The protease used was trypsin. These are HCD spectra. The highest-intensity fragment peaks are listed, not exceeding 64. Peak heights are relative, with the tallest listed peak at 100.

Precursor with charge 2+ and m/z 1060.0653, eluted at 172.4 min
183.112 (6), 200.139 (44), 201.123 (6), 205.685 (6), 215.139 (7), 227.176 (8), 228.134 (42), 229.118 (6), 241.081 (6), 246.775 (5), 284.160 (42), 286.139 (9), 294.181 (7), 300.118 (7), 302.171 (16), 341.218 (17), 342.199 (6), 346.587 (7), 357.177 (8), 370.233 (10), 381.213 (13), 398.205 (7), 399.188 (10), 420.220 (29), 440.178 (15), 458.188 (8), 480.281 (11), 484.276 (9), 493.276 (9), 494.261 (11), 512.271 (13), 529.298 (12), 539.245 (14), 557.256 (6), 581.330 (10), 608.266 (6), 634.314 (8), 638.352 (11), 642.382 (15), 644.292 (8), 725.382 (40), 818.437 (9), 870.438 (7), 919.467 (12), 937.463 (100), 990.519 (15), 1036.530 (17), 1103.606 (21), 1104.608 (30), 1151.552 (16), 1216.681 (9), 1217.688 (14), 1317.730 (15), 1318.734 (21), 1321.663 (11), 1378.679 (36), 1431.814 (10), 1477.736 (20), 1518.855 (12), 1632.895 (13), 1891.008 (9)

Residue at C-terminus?
K (lysine).

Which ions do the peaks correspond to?
294.181 → y2+
381.213 → y3+
480.281 → y4+
581.330 → y5+
638.352 → y6+
725.382 → y7+
937.463 → y9+
1036.530 → y10+
1151.552 → y11+
1321.663 → y13+
1378.679 → y14+
302.171 → b3+
529.298 → b5+
642.382 → b6+
284.160 → b3-H2O+
512.271 → b5-NH3+
183.112 → int(TV-H2O)
200.139 → int(LN-CO)
201.123 → int(TV)
215.139 → int(TL)
227.176 → int(LL)
228.134 → int(LN)
229.118 → int(LD)
286.139 → int(GLD)
300.118 → int(PDS)
341.218 → int(LLN)
399.188 → int(VPDS)
458.188 → int(PDSGT)
557.256 → int(PDSGTV)

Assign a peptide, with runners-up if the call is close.
STLLNIVGGLDVPDSGTVSFK [98%]

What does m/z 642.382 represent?
The signal at m/z 642.382 corresponds to b6+, namely the first 6 residues (STLLNI), charge 1+.

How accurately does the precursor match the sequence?
Calculated m/z: 1060.0677; error: -2.3 ppm.